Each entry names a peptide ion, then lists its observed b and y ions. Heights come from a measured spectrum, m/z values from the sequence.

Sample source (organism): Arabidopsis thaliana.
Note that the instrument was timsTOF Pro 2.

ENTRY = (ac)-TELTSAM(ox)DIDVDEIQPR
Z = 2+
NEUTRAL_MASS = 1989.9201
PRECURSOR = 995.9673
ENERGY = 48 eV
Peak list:
272.172:52 = y(2)
386.192:51 = b(3)
487.240:75 = b(4)
642.357:39 = y(5)
757.384:23 = y(6)
971.479:100 = y(8)
1084.563:35 = y(9)
1199.590:30 = y(10)
1605.742:21 = y(14)
//

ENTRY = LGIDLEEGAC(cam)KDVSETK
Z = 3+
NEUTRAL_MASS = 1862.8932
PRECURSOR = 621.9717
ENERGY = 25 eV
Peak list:
403.716:91 = y(7)++
512.308:71 = b(5)
676.804:63 = y(12)++
733.346:47 = y(13)++
790.859:100 = y(14)++
806.425:65 = y(7)
847.401:16 = y(15)++
875.912:63 = y(16)++
//

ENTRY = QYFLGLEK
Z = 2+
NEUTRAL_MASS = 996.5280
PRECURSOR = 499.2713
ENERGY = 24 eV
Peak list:
389.239:47 = y(3)
446.261:32 = y(4)
559.345:100 = y(5)
706.413:63 = y(6)
851.430:75 = b(7)
869.477:70 = y(7)
//

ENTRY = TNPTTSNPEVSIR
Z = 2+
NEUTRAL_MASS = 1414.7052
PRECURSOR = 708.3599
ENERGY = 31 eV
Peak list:
216.098:53 = b(2)
375.235:36 = y(3)
474.303:42 = y(4)
515.246:32 = b(5)
602.278:16 = b(6)
603.346:16 = y(5)
700.399:100 = y(6)
716.321:41 = b(7)
814.442:26 = y(7)
901.474:61 = y(8)
1002.521:75 = y(9)
1041.485:21 = b(10)
1103.569:34 = y(10)
1200.622:27 = y(11)
//

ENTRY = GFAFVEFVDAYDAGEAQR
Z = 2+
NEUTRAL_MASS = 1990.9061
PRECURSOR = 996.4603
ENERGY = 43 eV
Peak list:
423.203:63 = b(4)
503.257:34 = y(4)
560.279:89 = y(5)
651.314:100 = b(6)
746.343:70 = y(7)
897.451:67 = b(8)
909.406:71 = y(8)
1095.470:18 = y(10)
1194.539:98 = y(11)
1341.607:64 = y(12)
//

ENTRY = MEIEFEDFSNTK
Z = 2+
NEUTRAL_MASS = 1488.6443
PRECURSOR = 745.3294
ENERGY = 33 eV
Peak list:
261.090:100 = b(2)
374.174:77 = b(3)
449.235:41 = y(4)
503.217:34 = b(4)
596.304:18 = y(5)
650.285:35 = b(5)
711.331:68 = y(6)
840.373:72 = y(7)
987.442:69 = y(8)
1041.423:35 = b(8)
1116.484:69 = y(9)
1229.568:32 = y(10)
1358.611:27 = y(11)
//